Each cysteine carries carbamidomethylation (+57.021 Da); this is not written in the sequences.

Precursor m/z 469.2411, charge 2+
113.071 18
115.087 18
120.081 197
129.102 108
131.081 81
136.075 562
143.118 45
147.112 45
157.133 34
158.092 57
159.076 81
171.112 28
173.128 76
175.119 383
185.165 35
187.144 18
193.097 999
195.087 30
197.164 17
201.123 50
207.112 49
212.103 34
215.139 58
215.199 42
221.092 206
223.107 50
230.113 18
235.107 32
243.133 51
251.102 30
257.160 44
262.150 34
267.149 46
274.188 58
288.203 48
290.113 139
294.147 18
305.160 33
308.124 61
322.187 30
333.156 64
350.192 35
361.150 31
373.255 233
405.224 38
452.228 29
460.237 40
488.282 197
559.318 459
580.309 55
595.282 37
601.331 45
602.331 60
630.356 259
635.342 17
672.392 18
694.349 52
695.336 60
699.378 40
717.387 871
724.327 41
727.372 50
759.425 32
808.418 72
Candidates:
1. GYSAADVVR	99%
Molecular formula: C40H64N12O14
Calculated monoisotopic mass: 936.4665 Da
Precursor mass error: +1.2 ppm
Explained intensity: 73%
Bonds covered: 7 of 8
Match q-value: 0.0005
Precursor neutral mass: 936.468 Da
Fragment ions: 193.097 (a2), 717.387 (y7), 136.075 (imm. Y), 559.318 (y5), 175.119 (y1), 630.356 (y6), 373.255 (y3), 221.092 (b2), 488.282 (y4), 290.113 (b3-H2O), 159.076 (internal SA), 131.081 (internal SA-CO), 308.124 (b3), 274.188 (y2), 158.092 (y1-NH3), 223.107 (internal YS-CO), 257.160 (y2-NH3), 460.237 (p-H2O²⁺), 699.378 (y7-H2O), 350.192 (y7-H2O²⁺), 212.103 (internal SAA-H2O), 361.150 (b4-H2O), 251.102 (internal YS), 230.113 (internal SAA)

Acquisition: Peptides were produced with trypsin as the protease. The measurements were made on Q Exactive HF.